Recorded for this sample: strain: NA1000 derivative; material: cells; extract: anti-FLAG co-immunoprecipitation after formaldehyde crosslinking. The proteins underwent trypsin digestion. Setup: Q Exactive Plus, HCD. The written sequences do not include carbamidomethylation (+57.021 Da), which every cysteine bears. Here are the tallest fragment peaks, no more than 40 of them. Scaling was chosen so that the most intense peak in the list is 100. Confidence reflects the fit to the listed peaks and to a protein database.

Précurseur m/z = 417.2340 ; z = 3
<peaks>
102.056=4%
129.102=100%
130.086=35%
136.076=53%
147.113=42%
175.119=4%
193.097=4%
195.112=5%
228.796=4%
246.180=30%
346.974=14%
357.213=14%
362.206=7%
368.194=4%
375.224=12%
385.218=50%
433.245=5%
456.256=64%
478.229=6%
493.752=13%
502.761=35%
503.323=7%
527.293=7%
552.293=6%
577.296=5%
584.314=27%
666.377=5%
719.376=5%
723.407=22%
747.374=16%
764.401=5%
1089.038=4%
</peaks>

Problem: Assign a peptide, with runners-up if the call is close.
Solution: RLDAAGYKEVK 99%

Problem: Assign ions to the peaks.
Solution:
102.056 immonium E
129.102 y1-H2O
130.086 y1-NH3
136.076 immonium Y
147.113 y1
246.180 y2
357.213 y3-H2O
362.206 y6++
368.194 b3-NH3
375.224 y3
385.218 b3
433.245 y8++
456.256 b4
478.229 internal GYKE
493.752 b9-H2O++
502.761 b9++
503.323 y4
527.293 b5
552.293 b10++
584.314 b6
666.377 y5
723.407 y6
747.374 b7

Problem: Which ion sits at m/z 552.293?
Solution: The ion observed at m/z 552.293 is b10++. It represents the first 10 residues (RLDAAGYKEV), charge 2+.

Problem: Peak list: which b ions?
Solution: b3, b4, b5, b6, b7, b9 and b10.

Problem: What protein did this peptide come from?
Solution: Threonine--tRNA ligase (thrS, B8GZS7), residues 289 to 299.

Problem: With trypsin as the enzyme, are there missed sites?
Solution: 2 (after R1 and K8).